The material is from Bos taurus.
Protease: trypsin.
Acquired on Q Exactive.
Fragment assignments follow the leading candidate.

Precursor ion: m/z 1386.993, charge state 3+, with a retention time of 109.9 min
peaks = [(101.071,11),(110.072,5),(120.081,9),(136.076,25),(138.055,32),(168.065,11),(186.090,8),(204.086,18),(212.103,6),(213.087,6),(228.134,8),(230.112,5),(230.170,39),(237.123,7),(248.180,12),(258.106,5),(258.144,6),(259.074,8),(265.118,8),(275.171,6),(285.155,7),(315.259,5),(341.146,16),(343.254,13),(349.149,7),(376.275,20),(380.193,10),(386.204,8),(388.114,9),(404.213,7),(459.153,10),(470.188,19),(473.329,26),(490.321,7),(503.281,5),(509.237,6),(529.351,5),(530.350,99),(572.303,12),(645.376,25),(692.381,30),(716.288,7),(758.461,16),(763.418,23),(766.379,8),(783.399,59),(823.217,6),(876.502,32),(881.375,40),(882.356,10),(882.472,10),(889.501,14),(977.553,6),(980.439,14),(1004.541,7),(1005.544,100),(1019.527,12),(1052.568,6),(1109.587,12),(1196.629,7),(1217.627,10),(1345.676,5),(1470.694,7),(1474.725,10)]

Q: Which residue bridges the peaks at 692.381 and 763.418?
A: It works out to 71.037, which fits alanine (A) (residue mass 71.037).

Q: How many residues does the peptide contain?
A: A total of 32 residues.

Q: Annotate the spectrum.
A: 376.275 = y_1 +K[TMT6plex], 473.329 = y_2 +P, 530.350 = y_3 +G, 645.376 = y_4 +D, 758.461 = y_5 +L, 889.501 = y_6 +M, 1052.568 = y_7 +Y, 1109.587 = y_8 +G, 1196.629 = y_9 +S, 1470.694 = y_11 +C[Carbamidomethyl]N, 343.254 = b_1 +[TMT6plex]-I, 490.321 = b_2 +F, 692.381 = b_4 +SD, 763.418 = b_5 +A, 876.502 = b_6 +L, 1005.544 = b_7 +E, 1217.627 = b_9 +PD, 1345.676 = b_10 +Q, 1474.725 = b_11 +E, 315.259 = a_1, 977.553 = a_7, 213.087 = internal-PD, 228.134 = internal-QV, 230.112 = internal-QE-CO, 237.123 = internal-YT-CO, 258.106 = internal-QE, 265.118 = internal-YT, 285.155 = internal-GQV, 341.146 = internal-PDQ, 349.149 = internal-YGQ, 470.188 = internal-EPDQ, 101.071 = Imm-Q, 120.081 = Imm-F, 136.076 = Imm-Y, 230.170 = whole tag

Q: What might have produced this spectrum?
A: [TMT6plex]-IFSDALEPDQEYTYGQVVQFEC[Carbamidomethyl]NSGYMLDGPK[TMT6plex] - 99%

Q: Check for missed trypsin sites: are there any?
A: No.

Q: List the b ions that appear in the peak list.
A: b1, b2, b4, b5, b6, b7, b9, b10 and b11.